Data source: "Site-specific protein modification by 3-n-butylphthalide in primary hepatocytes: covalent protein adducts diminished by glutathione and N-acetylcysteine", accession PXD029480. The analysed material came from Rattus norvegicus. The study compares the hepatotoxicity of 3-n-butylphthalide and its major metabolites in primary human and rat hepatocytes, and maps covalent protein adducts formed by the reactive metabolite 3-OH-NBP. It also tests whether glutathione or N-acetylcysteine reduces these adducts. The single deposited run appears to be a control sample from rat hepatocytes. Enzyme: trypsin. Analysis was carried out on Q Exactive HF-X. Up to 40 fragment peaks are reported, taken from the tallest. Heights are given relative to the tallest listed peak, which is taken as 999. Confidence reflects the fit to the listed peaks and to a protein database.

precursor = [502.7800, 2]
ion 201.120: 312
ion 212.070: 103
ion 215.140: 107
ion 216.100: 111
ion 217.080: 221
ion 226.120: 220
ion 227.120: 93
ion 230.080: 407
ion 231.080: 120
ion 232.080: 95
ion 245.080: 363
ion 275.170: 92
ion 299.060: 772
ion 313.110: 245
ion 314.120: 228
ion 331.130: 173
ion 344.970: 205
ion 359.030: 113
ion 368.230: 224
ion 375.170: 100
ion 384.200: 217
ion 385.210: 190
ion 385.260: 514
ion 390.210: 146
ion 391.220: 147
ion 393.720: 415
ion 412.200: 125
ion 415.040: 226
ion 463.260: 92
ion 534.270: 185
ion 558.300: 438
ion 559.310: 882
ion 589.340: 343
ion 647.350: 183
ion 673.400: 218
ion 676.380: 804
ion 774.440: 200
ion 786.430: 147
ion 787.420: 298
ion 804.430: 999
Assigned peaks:
* 201.120 = b2
* 368.230 = y3-NH3
* 385.260 = y3
* 393.720 = y7-H2O++
* 589.340 = y5
* 676.380 = y6
* 786.430 = y7-H2O
* 787.420 = y7-NH3
* 804.430 = y7
First choice: TVQSGFPLR
Est. probability: 98%
Not ruled out: nothing close
Mods: none
Molecular formula: C45H73N13O13
Precursor error: +0.4 ppm
Intensity explained: 37%
Backbone bonds with an ion: 4 of 8
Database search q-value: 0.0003
Observed mass: 1003.545 Da
Termini: one end was not made by the enzyme
Order taken from the database: T1-V2, G5-F6, P7-R9